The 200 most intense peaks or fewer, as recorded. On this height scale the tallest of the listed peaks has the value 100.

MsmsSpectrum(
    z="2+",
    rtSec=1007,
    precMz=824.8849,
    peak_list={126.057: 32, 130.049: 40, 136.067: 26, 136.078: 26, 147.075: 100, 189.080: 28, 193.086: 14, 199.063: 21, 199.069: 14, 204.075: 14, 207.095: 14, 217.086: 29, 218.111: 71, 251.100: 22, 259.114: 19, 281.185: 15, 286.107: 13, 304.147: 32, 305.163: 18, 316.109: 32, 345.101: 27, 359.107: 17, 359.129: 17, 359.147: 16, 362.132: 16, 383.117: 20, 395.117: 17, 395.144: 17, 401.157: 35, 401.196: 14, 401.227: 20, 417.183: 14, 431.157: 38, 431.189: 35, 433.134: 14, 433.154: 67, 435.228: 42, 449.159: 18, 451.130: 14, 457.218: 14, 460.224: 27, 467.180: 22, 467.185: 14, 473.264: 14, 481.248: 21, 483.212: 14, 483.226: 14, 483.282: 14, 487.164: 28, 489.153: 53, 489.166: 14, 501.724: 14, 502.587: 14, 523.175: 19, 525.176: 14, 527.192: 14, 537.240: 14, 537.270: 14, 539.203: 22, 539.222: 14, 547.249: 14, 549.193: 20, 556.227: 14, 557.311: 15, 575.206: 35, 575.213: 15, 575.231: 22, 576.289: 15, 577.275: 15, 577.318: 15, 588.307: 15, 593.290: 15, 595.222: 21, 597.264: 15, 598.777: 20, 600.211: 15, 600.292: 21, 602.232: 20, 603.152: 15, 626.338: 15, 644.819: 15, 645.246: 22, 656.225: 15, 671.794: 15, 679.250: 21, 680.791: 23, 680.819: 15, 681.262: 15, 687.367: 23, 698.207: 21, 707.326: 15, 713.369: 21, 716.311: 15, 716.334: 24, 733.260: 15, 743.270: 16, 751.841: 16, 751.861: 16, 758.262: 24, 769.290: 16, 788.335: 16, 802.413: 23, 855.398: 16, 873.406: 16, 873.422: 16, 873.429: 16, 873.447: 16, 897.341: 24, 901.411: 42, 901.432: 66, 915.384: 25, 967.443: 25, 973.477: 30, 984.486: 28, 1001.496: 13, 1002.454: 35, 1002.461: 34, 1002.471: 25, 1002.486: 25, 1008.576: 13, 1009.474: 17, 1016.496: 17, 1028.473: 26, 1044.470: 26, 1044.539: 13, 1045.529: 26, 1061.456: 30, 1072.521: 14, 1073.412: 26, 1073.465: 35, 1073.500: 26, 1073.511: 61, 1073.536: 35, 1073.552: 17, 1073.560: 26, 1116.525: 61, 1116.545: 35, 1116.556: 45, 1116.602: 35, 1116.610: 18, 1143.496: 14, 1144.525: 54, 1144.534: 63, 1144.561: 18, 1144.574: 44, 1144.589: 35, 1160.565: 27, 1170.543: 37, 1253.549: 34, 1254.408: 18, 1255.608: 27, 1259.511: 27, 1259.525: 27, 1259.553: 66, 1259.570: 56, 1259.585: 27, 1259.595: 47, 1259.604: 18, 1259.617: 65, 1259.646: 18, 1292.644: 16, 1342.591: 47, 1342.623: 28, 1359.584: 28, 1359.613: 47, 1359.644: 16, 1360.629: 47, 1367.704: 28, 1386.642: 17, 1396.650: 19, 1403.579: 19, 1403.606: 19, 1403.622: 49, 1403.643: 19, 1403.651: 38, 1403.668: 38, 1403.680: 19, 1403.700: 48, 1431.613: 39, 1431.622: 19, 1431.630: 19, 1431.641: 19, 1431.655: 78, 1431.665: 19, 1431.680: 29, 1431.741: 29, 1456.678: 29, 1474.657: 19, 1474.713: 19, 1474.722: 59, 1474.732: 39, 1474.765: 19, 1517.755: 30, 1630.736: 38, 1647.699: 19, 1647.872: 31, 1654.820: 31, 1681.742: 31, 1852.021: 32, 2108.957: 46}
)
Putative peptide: NEDLRSWTAADTAAQ
Estimated confidence: confident
Modifications: none
Molecular formula: C68H105N21O27
Monoisotopic mass: 1647.7489 Da
Explained intensity: 17%
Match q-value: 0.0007
Observed mass: 1647.755 Da
Interpreted peaks: 130.049 (y1-NH3+), 147.075 (y1+), 218.111 (y2+), 359.129 (b3+), 501.724 (b8++), 537.240 (b9++), 671.794 (b12-H2O++), 680.791 (b12++), 707.326 (b13-H2O++), 716.334 (b13++), 751.841 (b14++), 873.422 (a7+), 901.411 (b7+), 984.486 (b8-H2O+), 1002.461 (b8+), 1073.500 (b9+), 1116.545 (a10+), 1144.534 (b10+), 1160.565 (y11-NH3+), 1259.570 (b11+), 1342.591 (b12-H2O+), 1360.629 (b12+), 1403.651 (a13+), 1431.655 (b13+)

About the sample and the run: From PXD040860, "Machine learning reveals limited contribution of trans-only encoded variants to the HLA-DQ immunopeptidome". Sample: Homo sapiens. HLA-DQ affinity purification with SPVL3 antibody from cell pellets, acid elution, offline C18 RP-HPLC fractionation at pH 2 (2-min fractions), with iRT peptides added; nanoLC C18 gradient, TripleTOF 5600, positive mode IDA with CID. Sample details: run type: fraction series; strain: IHW09031; material: HLA-homozygous B lymphoblastoid cells; medium: RPMI with 15% fetal bovine serum and sodium pyruvate; extract: HLA-DQ-bound peptides (SPVL3 antibody affinity eluate); fraction: RP-HPLC fraction 19. Sample preparation did not include digestion with a protease. Measured on TripleTOF 5600.